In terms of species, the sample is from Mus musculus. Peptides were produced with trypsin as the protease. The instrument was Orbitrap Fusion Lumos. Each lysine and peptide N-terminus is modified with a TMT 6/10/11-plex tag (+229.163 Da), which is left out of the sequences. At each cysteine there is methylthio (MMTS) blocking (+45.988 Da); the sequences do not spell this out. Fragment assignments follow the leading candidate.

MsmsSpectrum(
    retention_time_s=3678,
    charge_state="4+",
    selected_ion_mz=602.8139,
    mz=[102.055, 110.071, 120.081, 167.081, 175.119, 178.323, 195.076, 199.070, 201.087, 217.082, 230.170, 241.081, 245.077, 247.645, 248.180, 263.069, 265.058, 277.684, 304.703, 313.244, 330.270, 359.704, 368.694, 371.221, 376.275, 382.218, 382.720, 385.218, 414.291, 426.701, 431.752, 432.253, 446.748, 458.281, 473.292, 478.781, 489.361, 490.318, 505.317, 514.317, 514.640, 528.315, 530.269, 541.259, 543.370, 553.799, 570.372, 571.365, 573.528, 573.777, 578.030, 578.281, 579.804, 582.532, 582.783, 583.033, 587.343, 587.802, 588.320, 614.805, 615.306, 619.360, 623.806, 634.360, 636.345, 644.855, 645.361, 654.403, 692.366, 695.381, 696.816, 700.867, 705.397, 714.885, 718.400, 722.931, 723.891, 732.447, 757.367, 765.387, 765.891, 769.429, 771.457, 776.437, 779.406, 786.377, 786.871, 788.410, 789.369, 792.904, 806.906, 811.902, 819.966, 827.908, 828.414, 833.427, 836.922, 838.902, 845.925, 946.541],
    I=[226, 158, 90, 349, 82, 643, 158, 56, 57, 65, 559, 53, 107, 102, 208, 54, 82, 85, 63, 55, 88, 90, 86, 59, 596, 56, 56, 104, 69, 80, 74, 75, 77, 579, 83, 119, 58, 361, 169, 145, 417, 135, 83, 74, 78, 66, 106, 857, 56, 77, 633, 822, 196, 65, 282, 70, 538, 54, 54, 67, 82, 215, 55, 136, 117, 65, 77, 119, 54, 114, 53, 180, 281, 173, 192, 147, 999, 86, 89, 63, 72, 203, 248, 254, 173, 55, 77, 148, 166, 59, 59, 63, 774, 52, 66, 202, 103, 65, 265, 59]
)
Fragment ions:
376.275: y1
490.318: y2
619.360: y3
732.447: y4
946.541: y6
587.343: y8++
644.855: y9++
695.381: y10++
723.891: y11++
788.410: y12++
845.925: y13++
458.281: b2
571.365: b3
718.400: b4
833.427: b5
789.369: b12++
838.902: b13++
473.292: y2-NH3
636.345: y9-NH3++
714.885: y11-H2O++
779.406: y12-H2O++
836.922: y13-H2O++
654.403: b4-CH4SO
769.429: b5-CH4SO
543.370: a3
102.055: imm E
230.170: whole tag
645.361: y9++ 13C
Best hit: LDLM(+15.99)DEGTDARDVLENK
Conf.: high
Could also be: none found
Molecular formula: C95[13C]8H172N24[15N]2O37S
Calculated monoisotopic mass: 2407.2307 Da
Precursor error: -1.7 ppm
Matched intensity: 42%
Residues the ladder does not order: L1-D2, A10-R11